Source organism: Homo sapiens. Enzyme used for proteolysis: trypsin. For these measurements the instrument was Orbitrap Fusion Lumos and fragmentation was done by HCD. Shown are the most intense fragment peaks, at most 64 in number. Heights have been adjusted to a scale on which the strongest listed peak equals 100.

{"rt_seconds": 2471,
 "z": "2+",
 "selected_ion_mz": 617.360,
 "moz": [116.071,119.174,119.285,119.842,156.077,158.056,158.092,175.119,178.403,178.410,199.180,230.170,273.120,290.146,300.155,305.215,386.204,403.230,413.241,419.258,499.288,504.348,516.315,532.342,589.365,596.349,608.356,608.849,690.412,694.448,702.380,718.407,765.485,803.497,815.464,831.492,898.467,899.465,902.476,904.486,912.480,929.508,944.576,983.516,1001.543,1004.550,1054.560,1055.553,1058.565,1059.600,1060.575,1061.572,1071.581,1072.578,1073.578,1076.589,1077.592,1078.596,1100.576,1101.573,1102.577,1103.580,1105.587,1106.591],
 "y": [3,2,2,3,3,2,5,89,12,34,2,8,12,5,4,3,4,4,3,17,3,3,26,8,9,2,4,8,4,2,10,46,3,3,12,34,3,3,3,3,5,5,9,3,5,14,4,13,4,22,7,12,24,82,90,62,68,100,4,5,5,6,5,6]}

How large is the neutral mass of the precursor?
Take the m/z, subtract 1.00728, multiply what remains by 2, and you get 1232.705 Da.

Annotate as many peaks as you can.
175.119: y1, 290.146: y2, 403.230: y3, 516.315: y4, 702.380: y6, 815.464: y7, 419.258: b1, 532.342: b2, 589.365: b3, 718.407: b4, 831.492: b5, 944.576: b6, 1059.600: b7, 158.092: y1-NH3, 273.120: y2-NH3, 386.204: y3-NH3, 499.288: y4-NH3, 504.348: a2, 690.412: a4, 803.497: a5, 608.356: precursor-H2O 2+, 608.849: precursor-NH3 2+, 300.155: internal LGE, 413.241: internal LGEL, 305.215: intact tag

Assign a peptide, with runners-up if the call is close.
(+304.21)-NLGELIDR, secure

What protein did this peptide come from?
Vacuolar protein sorting-associated protein 53 homolog (VPS53, Q5VIR6), residues 439 to 446.

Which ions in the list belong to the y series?
y1, y2, y3, y4, y6 and y7.